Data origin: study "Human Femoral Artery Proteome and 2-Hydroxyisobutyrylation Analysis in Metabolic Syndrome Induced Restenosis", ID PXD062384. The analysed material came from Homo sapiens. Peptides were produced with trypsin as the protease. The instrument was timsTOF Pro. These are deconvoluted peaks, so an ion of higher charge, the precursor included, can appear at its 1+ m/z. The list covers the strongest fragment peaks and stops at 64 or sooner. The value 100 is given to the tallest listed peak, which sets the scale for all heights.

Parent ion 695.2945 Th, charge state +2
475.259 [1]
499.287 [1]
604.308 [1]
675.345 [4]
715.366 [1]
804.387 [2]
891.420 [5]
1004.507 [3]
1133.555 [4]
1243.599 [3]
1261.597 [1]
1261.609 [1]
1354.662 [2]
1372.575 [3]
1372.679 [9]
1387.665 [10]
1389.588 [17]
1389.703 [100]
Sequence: NPC[+57.0215]PMDSRPC[+57.0215]R [weak, 60%]; or other [weak, 40%]
Interpreted peaks:
675.345,y5+
1389.588,p+